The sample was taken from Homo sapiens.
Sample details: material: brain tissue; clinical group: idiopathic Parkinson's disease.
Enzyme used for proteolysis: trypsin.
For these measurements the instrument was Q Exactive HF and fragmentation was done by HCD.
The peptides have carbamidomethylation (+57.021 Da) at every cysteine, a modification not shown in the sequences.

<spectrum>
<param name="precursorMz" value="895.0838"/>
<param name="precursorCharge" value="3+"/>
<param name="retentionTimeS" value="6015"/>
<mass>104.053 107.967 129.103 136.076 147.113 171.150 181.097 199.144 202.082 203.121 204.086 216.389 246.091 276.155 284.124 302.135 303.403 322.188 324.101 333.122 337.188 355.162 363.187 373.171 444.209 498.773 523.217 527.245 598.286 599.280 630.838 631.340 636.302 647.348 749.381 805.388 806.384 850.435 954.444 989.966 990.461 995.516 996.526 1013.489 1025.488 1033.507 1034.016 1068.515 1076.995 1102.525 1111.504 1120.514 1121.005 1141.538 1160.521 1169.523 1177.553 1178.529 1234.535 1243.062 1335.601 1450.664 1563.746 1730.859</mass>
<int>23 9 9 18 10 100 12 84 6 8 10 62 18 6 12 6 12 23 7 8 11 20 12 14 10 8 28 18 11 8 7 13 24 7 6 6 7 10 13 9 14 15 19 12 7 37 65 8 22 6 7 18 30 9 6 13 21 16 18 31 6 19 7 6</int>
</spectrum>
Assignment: VVMNSSSASQEIGDHQYTIICSEK (prob. 99%)
Modified residues: only the fixed ones
Calculated monoisotopic mass: 2682.2265 Da
Error: +1.1 ppm
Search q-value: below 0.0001
From protein: Syntaxin-binding protein 5-like (STXBP5L, Q9Y2K9)
Residues: 933-956
Taxon: Homo sapiens
Neutral mass: 2682.230 Da
What each peak is: 147.113 y1, 276.155 y2, 363.187 y3, 523.217 y4, 636.302 y5, 749.381 y6, 850.435 y7, 1013.489 y8, 1450.664 y12, 1563.746 y13, 954.444 y16(2+), 989.966 y17(2+), 1076.995 y19(2+), 1243.062 y22(2+), 199.144 b2, 129.103 y1-H2O, 1111.504 y20-H2O(2+), 1234.535 y22-NH3(2+), 171.150 a2, 202.082 internal NS, 246.091 internal MN, 333.122 internal MNS, 104.053 imm M, 136.076 imm Y, 990.461 y17(2+) isotope